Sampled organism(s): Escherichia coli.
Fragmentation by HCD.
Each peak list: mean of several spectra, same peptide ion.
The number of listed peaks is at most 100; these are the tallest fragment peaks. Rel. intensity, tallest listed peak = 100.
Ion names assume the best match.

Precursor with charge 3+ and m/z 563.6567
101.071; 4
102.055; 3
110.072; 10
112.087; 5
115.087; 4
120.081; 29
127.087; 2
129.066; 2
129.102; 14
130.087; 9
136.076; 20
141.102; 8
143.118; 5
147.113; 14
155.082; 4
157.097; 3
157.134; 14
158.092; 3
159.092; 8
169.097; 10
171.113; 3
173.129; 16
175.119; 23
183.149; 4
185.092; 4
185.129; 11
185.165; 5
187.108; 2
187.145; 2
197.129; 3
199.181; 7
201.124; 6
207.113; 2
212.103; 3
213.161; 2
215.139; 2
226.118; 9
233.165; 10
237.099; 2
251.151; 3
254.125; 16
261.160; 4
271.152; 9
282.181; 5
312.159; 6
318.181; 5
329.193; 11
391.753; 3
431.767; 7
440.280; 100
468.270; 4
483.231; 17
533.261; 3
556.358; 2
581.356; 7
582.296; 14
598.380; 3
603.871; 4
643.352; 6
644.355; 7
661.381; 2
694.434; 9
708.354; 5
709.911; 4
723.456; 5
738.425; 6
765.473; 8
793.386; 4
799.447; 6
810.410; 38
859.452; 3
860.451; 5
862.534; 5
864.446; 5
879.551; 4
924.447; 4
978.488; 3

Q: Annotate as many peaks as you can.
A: immonium R-NH3 at 112.087, internal-PG-CO at 127.087, internal-PA-CO at 141.102, internal-PG at 155.082, internal-AL-CO at 157.134, y1-NH3 at 158.092, internal-PA at 169.097, y1 at 175.119, internal-AL at 185.129, internal-VL-CO at 185.165, internal-VL at 213.161, b2-NH3 at 254.125, b2 at 271.152, internal-PAL at 282.181, internal-PDV at 312.159, y3 at 329.193, y7²⁺ at 391.753, y8-NH3²⁺ at 431.767, y8²⁺ at 440.280, y4-NH3 at 468.270, b4 at 483.231, y5-NH3 at 581.356, b5 at 582.296, y5 at 598.380, y11²⁺ at 603.871, y12²⁺ at 661.381, y6-NH3 at 694.434, y13²⁺ at 709.911, y7-NH3 at 765.473, b7-NH3 at 793.386, b7 at 810.410, y8-NH3 at 862.534, y8 at 879.551

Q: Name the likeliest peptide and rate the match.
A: NRPDVLDPALLRPGR
Reliability: near certain

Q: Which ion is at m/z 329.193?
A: m/z: 329.193 | Ion: y3 | Description: the last 3 residues (PGR), charge 1+

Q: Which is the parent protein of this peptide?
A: ATP-dependent zinc metalloprotease FtsH (ftsH, P0AAI3), residues 298 to 312.

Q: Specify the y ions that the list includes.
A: y1, y3, y5, y7, y8, y11, y12 and y13.